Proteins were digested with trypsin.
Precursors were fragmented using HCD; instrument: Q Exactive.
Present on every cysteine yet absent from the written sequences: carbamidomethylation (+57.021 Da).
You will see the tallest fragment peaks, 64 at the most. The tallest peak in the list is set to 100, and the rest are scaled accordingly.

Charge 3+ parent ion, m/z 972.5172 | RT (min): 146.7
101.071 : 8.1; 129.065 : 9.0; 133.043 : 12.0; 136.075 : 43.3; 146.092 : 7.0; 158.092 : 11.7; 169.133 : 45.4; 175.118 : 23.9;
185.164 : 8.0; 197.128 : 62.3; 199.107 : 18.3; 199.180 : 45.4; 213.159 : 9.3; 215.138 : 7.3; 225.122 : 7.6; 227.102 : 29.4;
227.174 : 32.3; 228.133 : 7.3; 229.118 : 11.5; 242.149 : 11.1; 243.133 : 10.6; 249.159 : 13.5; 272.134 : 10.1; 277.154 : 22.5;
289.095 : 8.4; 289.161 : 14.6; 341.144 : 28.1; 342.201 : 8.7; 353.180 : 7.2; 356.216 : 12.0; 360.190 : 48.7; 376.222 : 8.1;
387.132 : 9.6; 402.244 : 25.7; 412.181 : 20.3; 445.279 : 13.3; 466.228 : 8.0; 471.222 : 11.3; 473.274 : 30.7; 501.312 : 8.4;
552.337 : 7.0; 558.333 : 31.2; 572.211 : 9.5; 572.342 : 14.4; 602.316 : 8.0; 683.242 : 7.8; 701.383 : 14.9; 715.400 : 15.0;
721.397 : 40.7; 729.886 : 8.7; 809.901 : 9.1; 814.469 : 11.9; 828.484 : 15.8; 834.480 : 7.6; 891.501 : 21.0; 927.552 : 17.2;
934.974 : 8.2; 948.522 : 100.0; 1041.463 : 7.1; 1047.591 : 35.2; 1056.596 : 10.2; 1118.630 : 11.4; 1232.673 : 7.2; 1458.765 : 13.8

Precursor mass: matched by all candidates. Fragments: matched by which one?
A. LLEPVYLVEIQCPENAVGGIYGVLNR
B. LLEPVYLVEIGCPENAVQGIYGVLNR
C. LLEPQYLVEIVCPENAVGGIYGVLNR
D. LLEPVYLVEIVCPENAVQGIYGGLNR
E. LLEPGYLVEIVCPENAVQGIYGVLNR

Candidate A. Matched fragment ions of the b and y series: 22 for A, 16 for B, 17 for C, 10 for D and 11 for E.

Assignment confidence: confident, 99%
Peaks accounted for:
mz,ion
175.118,y1
289.161,y2
402.244,y3
501.312,y4
558.333,y5
721.397,y6
834.480,y7
891.501,y8
948.522,y9
1047.591,y10
1118.630,y11
1232.673,y12
1458.765,y14
729.886,y14++
809.901,y15++
227.174,b2
356.216,b3
552.337,b5
715.400,b6
828.484,b7
927.552,b8
1056.596,b9
158.092,y1-NH3
272.134,y2-NH3
199.180,a2
169.133,PV-CO internal
185.164,LV-CO internal
197.128,PV internal
199.107,EP-CO internal
213.159,LV internal
215.138,LE-CO internal
225.122,LE-H2O internal
227.102,EP internal
228.133,LN internal
229.118,VE internal
242.149,IQ internal
243.133,LE internal
249.159,YL-CO internal
277.154,YL internal
289.095,QC internal
341.144,PEN internal
342.201,LVE internal
360.190,PVY internal
376.222,VYL internal
387.132,CPE internal
412.181,PENA internal
473.274,PVYL internal
572.342,PVYLV internal
701.383,PVYLVE internal
101.071,imm Q
133.043,imm C(cam)
136.075,imm Y